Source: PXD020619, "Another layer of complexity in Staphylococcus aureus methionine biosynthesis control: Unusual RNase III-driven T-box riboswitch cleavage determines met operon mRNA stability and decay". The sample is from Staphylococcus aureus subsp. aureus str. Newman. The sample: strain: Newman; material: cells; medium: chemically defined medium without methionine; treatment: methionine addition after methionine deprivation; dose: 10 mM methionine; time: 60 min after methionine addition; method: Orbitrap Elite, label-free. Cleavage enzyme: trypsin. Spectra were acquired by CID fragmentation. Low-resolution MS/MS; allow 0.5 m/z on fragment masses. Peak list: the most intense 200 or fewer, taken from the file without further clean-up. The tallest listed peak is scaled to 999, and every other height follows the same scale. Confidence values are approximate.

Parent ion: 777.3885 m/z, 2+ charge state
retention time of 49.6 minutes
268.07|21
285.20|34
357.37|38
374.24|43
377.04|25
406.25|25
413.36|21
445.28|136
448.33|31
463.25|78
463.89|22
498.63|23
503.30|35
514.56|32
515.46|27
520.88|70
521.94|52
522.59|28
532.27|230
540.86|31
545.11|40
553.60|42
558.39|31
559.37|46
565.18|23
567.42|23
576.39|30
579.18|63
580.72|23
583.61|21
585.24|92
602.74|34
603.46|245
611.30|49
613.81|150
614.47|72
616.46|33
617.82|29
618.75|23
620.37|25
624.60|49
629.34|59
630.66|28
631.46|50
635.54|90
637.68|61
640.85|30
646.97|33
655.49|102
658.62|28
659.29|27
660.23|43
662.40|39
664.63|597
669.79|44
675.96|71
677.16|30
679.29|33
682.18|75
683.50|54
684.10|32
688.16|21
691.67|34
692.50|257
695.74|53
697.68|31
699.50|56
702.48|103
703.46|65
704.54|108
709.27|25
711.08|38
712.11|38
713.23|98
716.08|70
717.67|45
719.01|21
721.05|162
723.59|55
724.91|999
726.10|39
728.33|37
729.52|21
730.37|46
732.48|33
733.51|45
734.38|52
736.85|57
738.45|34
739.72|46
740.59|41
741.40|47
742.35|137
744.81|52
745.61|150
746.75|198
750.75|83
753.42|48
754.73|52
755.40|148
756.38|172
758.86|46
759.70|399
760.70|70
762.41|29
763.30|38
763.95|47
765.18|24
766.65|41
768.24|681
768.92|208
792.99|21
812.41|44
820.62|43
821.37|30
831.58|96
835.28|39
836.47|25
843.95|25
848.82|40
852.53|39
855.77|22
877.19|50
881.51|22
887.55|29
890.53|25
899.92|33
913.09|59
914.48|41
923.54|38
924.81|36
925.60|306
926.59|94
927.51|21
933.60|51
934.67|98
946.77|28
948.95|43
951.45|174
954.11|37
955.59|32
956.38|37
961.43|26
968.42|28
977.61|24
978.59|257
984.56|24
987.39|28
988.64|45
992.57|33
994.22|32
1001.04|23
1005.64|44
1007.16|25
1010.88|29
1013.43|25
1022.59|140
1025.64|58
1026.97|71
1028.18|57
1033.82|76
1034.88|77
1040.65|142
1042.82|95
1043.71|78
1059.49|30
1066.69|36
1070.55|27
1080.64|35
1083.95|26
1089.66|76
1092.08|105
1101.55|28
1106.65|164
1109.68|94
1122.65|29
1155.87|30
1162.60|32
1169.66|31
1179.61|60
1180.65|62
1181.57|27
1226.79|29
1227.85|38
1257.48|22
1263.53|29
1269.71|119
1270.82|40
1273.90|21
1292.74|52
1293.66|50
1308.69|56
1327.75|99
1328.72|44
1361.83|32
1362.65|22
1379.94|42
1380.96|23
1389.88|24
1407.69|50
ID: GINYQM(+15.99)EVASAQVK [0.99]
Modified residues: oxidation on M6
Monoisotopic mass: 1552.7555 Da
Matched intensity: 24%
Labelled peaks: b3 at 285.20 | y3 at 374.24 | y4 at 445.28 | b4 at 448.33 | y5 at 532.27 | b5-H2O at 558.39 | b5-NH3 at 559.37 | b5 at 576.39 | y6 at 603.46 | y11++ at 635.54 | y12++ at 692.50 | y7 at 702.48 | p-H2O++ at 768.24 | y8 at 831.58 | b7 at 852.53 | b8 at 951.45 | y9 at 978.59 | b9 at 1022.59 | y10 at 1106.65 | b10 at 1109.68 | b11-H2O at 1162.60 | b11 at 1180.65 | b11 isotope at 1181.57 | y11 at 1269.71 | y11 isotope at 1270.82 | b12 at 1308.69 | b13 at 1407.69